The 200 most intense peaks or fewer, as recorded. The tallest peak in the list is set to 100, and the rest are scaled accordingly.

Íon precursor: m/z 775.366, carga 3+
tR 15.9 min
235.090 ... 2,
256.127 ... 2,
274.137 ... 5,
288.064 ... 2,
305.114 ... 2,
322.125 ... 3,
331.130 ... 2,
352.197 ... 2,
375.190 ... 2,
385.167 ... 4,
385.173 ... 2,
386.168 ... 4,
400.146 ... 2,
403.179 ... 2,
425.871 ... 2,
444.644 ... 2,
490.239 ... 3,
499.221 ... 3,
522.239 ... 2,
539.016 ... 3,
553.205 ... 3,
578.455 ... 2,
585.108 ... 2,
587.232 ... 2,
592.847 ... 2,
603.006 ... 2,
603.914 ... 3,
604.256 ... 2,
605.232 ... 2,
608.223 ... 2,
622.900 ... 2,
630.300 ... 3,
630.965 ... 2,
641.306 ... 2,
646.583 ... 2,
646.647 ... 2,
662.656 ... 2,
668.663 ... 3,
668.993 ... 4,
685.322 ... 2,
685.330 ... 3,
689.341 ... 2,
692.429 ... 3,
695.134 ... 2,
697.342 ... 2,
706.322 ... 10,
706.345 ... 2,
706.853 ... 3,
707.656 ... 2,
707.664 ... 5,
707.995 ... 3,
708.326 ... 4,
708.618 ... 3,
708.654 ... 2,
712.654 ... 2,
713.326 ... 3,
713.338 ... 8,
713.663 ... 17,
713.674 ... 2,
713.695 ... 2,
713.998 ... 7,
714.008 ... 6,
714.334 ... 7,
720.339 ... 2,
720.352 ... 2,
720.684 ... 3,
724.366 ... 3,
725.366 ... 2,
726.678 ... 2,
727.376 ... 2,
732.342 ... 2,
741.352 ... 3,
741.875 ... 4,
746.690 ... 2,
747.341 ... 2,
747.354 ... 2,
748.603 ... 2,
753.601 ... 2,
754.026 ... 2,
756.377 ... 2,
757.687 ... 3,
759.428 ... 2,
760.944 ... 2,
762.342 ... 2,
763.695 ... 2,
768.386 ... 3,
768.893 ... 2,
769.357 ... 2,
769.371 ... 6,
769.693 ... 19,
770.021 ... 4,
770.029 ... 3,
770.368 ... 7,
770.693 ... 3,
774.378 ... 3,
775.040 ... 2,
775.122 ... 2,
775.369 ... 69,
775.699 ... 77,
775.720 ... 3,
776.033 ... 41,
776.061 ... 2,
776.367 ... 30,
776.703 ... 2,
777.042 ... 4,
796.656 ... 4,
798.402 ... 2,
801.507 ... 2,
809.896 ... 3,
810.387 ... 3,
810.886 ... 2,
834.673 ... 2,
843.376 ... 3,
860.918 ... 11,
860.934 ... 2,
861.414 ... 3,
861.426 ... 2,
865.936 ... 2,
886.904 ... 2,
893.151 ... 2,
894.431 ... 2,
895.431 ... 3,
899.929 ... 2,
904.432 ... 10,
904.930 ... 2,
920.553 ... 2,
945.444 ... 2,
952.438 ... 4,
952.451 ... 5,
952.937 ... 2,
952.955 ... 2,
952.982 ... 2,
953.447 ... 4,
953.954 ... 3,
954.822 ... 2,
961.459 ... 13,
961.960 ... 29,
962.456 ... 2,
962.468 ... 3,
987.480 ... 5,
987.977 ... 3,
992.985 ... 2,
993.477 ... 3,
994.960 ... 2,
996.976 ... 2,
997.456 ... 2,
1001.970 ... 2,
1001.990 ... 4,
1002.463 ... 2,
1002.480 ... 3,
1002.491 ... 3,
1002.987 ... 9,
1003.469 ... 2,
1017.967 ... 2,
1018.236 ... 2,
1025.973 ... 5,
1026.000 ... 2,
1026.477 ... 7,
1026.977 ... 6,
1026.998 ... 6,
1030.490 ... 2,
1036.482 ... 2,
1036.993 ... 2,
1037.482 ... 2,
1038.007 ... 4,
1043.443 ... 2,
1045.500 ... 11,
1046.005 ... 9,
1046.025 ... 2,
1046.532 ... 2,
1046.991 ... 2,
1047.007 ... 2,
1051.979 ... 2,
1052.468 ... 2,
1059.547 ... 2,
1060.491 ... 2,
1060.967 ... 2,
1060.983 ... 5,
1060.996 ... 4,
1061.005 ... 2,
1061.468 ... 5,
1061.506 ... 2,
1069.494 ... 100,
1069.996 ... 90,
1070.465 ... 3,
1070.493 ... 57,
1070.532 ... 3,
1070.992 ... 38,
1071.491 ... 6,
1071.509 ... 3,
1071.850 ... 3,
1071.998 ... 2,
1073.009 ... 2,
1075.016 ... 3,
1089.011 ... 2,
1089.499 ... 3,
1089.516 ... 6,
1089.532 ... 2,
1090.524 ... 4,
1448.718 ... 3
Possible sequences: {"SVSENSWSNFKSKHPSSISSE": "99%"}
Mods: none; Calculated mass: 2323.0717 Da; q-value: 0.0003; Protein's organism: Mus musculus; Observed mass: 2323.076 Da; Order not fixed by the main ion series: S1-V2, W7-S8, N9-K13, P15-S16
Peaks accounted for: 235.090: y2; 256.127: b3-H2O; 274.137: b3; 322.125: y3; 375.190: a4; 385.173: b4-H2O; 403.179: b4; 499.221: b5-H2O; 522.239: y5; 587.232: b6-NH3; 604.256: b6; 706.322: y7; 713.326: y19^3; 724.366: y13^2; 732.342: b13-H2O^2; 741.352: b13^2; 769.371: parent-H2O^3; 769.693: parent-NH3^3; 770.029: parent-NH3^3 isotope; 770.368: parent-NH3^3 2nd isotope; 775.369: parent^3; 775.699: parent^3 isotope; 776.033: parent^3 2nd isotope; 776.367: parent^3 3rd isotope; 809.896: b14^2; 843.376: y8; 860.918: y15^2; 861.414: y15^2 isotope; 861.426: y15^2 isotope; 895.431: y16-H2O^2; 904.432: y16^2; 904.930: y16^2 isotope; 945.444: b17^2; 952.451: y17-H2O^2; 952.955: y17-H2O^2 isotope; 961.459: y17^2; 961.960: y17^2 isotope; 962.456: y17^2 2nd isotope; 962.468: y17^2 2nd isotope; 992.985: b18-H2O^2; 993.477: b18-NH3^2; 1001.990: b18^2; 1002.491: b18^2 isotope; 1025.973: y18^2; 1026.477: y18^2 isotope; 1026.977: y18^2 2nd isotope; 1036.482: b19-H2O^2; 1045.500: b19^2; 1046.005: b19^2 isotope; 1060.491: y19-H2O^2; 1060.983: y19-NH3^2; 1060.996: y19-H2O^2 isotope; 1061.506: y19-H2O^2 2nd isotope; 1069.494: y19^2; 1069.996: y19^2 isotope; 1070.493: y19^2 2nd isotope; 1070.992: y19^2 3rd isotope; 1089.011: b20^2

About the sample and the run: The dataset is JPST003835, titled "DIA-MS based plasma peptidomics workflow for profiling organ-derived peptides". The specimen is from Mus musculus. Experimental condition: material: muscle; extract: endogenous peptide extract. These peptides were analyzed without prior protease digestion. Instrument | timsTOF HT.